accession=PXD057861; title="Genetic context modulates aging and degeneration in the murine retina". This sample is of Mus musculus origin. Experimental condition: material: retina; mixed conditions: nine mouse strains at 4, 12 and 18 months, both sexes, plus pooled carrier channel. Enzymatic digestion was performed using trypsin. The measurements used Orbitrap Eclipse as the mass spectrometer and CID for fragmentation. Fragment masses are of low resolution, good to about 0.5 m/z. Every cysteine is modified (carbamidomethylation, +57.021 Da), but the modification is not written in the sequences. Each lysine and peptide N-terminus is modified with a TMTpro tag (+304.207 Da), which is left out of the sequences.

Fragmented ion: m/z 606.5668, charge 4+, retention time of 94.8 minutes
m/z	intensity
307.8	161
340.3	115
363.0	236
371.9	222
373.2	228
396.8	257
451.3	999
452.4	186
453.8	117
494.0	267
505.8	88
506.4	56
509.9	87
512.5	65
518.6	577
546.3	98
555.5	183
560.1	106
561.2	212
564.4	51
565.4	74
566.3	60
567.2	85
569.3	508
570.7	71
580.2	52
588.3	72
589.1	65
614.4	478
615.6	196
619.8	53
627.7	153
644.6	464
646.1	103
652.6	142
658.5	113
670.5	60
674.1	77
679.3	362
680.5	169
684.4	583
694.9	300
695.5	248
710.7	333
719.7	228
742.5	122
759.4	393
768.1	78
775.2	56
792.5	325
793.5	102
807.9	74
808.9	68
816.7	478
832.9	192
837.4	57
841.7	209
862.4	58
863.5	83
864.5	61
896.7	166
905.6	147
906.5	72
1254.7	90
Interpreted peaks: 451.3 y1, 614.4 y2, 307.8 y2^2+, 742.5 y3, 371.9 y3^2+, 494.0 y5^2+, 644.6 y8^2+, 694.9 y9^2+, 759.4 y10^2+, 816.7 y11^2+, 679.3 b3, 792.5 b4, 518.6 b6^2+, 569.3 b7^2+, 719.7 b10^2+, 768.1 b11^2+, 841.7 b12^2+, 905.6 b13^2+, 560.1 b7-H2O^2+, 588.3 b8-H2O^2+, 646.1 b9-H2O^2+, 896.7 b13-H2O^2+, 452.4 y1 iso1, 615.6 y2 iso1, 680.5 b3 iso1, 793.5 b4 iso1
Putative peptide: TCLLNETGDEPFQYK (confidence 99%)
PTMs: only the fixed ones | Backbone bonds with an ion: 10 of 14 | Precursor neutral mass: 2422.238 Da | Residues the ladder does not order: T1-L3, G8-E10